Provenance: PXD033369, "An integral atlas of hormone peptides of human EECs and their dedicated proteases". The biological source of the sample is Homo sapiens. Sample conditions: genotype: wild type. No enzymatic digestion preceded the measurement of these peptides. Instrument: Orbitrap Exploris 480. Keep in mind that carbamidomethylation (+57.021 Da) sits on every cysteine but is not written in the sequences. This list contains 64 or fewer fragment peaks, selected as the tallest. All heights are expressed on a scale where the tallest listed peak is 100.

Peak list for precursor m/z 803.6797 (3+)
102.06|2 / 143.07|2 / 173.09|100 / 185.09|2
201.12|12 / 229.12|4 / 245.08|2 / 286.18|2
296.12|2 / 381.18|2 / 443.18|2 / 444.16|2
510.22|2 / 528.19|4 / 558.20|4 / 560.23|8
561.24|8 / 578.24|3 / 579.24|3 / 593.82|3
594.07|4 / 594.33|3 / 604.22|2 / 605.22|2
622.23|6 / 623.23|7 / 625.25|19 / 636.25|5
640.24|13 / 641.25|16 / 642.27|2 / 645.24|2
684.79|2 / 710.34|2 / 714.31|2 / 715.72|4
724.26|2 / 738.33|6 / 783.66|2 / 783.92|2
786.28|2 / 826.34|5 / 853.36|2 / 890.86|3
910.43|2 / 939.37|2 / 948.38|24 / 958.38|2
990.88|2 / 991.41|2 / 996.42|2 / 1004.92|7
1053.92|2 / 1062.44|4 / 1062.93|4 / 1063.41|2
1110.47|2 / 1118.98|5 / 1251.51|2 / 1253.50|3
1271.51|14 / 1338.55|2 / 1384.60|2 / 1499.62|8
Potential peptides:
1. DLPSEEDSPREEDPPGEEDLPG - 90%
Formula: C99H149N25O45
Theoretical neutral mass: 2408.0139 Da
Precursor mass error: +1.4 ppm
Source protein: Carbonic anhydrase 9 (CA9, Q16790)
Location: 64-85
Organism: Homo sapiens
Peak assignments:
102.06|2 "E immonium" / 143.07|2 "n/a" / 173.09|100 "y2" / 185.09|2 "n/a"
201.12|12 "a2" / 229.12|4 "b2" / 245.08|2 "n/a" / 286.18|2 "y3"
296.12|2 "n/a" / 381.18|2 "int. PPGE" / 443.18|2 "int. PSEE" / 444.16|2 "n/a"
510.22|2 "int. PPGEE" / 528.19|4 "int. PGEED" / 558.20|4 "int. PSEED" / 560.23|8 "n/a"
561.24|8 "n/a" / 578.24|3 "n/a" / 579.24|3 "n/a" / 593.82|3 "n/a"
594.07|4 "n/a" / 594.33|3 "n/a" / 604.22|2 "n/a" / 605.22|2 "n/a"
622.23|6 "n/a" / 623.23|7 "n/a" / 625.25|19 "int. PPGEED" / 636.25|5 "n/a"
640.24|13 "n/a" / 641.25|16 "n/a" / 642.27|2 "n/a" / 645.24|2 "int. PSEEDS"
684.79|2 "n/a" / 710.34|2 "n/a" / 714.31|2 "n/a" / 715.72|4 "n/a"
724.26|2 "n/a" / 738.33|6 "n/a" / 783.66|2 "n/a" / 783.92|2 "n/a"
786.28|2 "n/a" / 826.34|5 "n/a" / 853.36|2 "n/a" / 890.86|3 "n/a"
910.43|2 "y9" / 939.37|2 "n/a" / 948.38|24 "n/a" / 958.38|2 "n/a"
990.88|2 "n/a" / 991.41|2 "n/a" / 996.42|2 "n/a" / 1004.92|7 "b18 2+"
1053.92|2 "b19-NH3 2+" / 1062.44|4 "b19 2+" / 1062.93|4 "n/a" / 1063.41|2 "n/a"
1110.47|2 "b20-NH3 2+" / 1118.98|5 "b20 2+" / 1251.51|2 "n/a" / 1253.50|3 "n/a"
1271.51|14 "n/a" / 1338.55|2 "n/a" / 1384.60|2 "b12" / 1499.62|8 "b13"